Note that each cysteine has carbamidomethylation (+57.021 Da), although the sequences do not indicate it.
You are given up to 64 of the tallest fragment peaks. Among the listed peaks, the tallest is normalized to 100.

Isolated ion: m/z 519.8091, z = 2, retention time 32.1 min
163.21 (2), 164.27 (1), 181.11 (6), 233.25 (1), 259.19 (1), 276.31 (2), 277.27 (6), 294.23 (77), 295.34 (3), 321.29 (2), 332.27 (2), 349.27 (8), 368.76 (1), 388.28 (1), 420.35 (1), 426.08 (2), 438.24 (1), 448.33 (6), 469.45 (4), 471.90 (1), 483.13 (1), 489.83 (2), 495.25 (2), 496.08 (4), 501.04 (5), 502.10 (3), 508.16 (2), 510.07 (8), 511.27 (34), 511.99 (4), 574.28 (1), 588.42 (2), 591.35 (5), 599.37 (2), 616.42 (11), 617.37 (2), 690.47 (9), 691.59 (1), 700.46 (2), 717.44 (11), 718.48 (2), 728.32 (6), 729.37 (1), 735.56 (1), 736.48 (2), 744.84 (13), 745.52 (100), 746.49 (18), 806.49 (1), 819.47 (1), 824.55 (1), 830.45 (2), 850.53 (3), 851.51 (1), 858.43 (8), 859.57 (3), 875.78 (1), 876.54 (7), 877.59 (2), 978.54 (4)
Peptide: R(+6)GEVPAELR(+6) [99%]
Modified residues: a heavy SILAC label on R1 and a heavy SILAC label on R9
Molecular formula: C31[13C]12H75N15O14
Monoisotopic mass: 1037.6021 Da
Precursor error: +1.5 ppm
Bonds covered: 6 of 8
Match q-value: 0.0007
Stretches of unproven order: G2-E3, P5-A6
Matched peaks:
181.11 y1
277.27 y2-17
294.23 y2
349.27 b3
448.33 b4
511.27 precursor-18^2
588.42 a6
591.35 y5
616.42 b6
617.37 b6 M+1
690.47 y6
691.59 y6 M+1
717.44 a7
728.32 b7-17
729.37 b7-17 M+1
745.52 b7
746.49 b7 M+1
858.43 b8
876.54 y8
877.59 y8 M+1

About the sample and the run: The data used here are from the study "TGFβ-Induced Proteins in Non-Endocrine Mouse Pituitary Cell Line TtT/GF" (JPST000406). organism=Mus musculus. Recorded for this sample: strain: TtT/GF; material: cultured cells; silac mix: vehicle (light) and SB431542 TGFβ receptor I inhibitor (heavy); fraction: fraction 10. The protease here was trypsin. Recorded on LTQ Orbitrap. MS2 resolution: low (0.5 m/z tolerance).